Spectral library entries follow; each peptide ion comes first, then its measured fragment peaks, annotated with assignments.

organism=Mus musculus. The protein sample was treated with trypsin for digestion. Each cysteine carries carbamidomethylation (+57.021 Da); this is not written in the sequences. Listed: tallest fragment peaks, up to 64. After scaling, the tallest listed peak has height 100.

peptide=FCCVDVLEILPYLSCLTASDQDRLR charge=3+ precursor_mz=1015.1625
120.081 60 immonium F
129.102 19
133.043 19 immonium C(cam)
136.075 20 immonium Y
147.113 14
157.061 10
165.102 38
173.129 16 int(LS-CO)
174.087 11
175.119 17 y1
186.087 10
201.123 14 int(LS)
232.111 9
261.155 27
267.109 17
285.119 26
308.106 41 b2
365.219 13
374.241 9
375.131 16 int(CVD)
377.128 43
413.163 17
428.286 13
441.160 35
444.304 17 y3
445.282 8
468.136 26 b3
476.196 14
497.321 10
535.163 12 int(CCVD)
554.244 32
559.323 14 y4
620.230 14
622.354 16
638.321 8
667.336 11
682.231 14 b5
687.399 14
723.408 11
736.351 9
786.445 25
870.472 12
889.444 11 y7
897.941 61 y15^2+
952.504 17
954.482 39 y16^2+
983.549 19
986.573 18
987.556 10
1011.027 48 y17^2+
1057.605 13
1058.589 9
1066.550 10 y18-H2O^2+
1070.588 9
1075.549 62 y18^2+
1132.092 100 y19^2+
1157.585 8 y10-NH3
1181.631 35 y20^2+
1187.647 9
1239.141 72 y21^2+
1288.675 28 y22^2+
1299.669 12
1363.687 20
1368.689 36 y23^2+
Conf.: 99%

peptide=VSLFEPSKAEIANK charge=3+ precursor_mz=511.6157
102.055 10 immonium E
110.072 47
120.081 100 immonium F
128.107 14
129.102 78 y1-H2O
130.087 14 y1-NH3
136.075 62
141.102 8
147.113 36 y1
159.113 37 a2
169.098 8 b2-H2O
173.128 70 int(SL-CO)
175.119 40
187.107 32 b2
201.123 48 int(SL)
215.139 14
216.133 9 int(SK)
226.119 21
233.165 35
237.123 10
244.131 11 y2-NH3
249.124 24 int(FE-CO)
253.627 10
261.158 39 y2
265.119 14
277.118 24 int(FE)
282.181 13 b3-H2O
293.113 9
303.176 12
313.185 9 int(PSK)
332.192 18 y3
348.192 19 int(SLF)
361.220 8
398.719 8
416.263 9
439.229 41
443.200 11
445.278 14 y4
479.271 86 y9^2+
513.269 9 int(PSKAE)
529.346 27
534.787 36 y10-H2O^2+
538.300 26
562.254 9
574.315 11 y5
609.298 12
617.326 25 y11^2+
626.347 14 int(PSKAEI)
637.364 8
645.357 14 y6
658.388 29
673.867 19 y12^2+
697.391 16
717.388 33 y13^2+
731.273 25
779.381 10
821.449 42
860.470 10
878.310 12
922.495 23
940.500 16 y9-NH3
957.536 85 y9
1086.580 17 y10
1233.646 10 y11
Conf.: 99%